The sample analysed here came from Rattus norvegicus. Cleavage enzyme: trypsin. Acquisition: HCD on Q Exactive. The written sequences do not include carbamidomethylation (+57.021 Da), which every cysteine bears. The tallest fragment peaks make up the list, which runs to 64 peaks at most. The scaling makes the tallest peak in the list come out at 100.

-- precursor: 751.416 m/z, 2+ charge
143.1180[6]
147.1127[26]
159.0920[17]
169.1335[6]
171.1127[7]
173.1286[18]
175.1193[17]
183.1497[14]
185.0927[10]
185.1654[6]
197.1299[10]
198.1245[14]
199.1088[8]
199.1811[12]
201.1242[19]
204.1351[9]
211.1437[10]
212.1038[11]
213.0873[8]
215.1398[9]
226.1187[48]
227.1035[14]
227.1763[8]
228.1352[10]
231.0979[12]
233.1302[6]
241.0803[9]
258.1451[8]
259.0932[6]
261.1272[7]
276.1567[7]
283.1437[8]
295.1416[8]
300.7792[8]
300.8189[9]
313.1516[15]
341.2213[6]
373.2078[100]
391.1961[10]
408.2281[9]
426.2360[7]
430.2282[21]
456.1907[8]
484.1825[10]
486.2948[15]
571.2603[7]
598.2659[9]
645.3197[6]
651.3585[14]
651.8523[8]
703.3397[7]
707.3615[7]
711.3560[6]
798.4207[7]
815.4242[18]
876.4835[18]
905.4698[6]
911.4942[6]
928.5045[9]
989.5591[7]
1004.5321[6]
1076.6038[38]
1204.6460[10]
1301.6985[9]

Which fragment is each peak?
147.1127: y_1 +K; 276.1567: y_2 +Q[+0.9840]; 373.2078: y_3 +P; 486.2948: y_4 +L; 876.4835: y_7 +YNL; 989.5591: y_8 +I; 1076.6038: y_9 +S; 1204.6460: y_10 +Q; 1301.6985: y_11 +P; 651.3585: y_11²⁺; 201.1242: b_2 +LS; 426.2360: b_4 +PQ; 258.1451: y_2-H2O; 430.2282: y_7-NH3²⁺; 408.2281: b_4-H2O; 173.1286: a_2; 295.1416: SPQ-H2O internal; 313.1516: SPQ internal; 341.2213: NLL internal; 391.1961: IYN internal; 703.3397: PQSIYN internal

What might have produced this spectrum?
LSPQSIYNLLPQ[+0.9840]K
Match confidence: confident, 99%

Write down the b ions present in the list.
b2 and b4.

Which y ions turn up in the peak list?
y1, y2, y3, y4, y7, y8, y9, y10 and y11.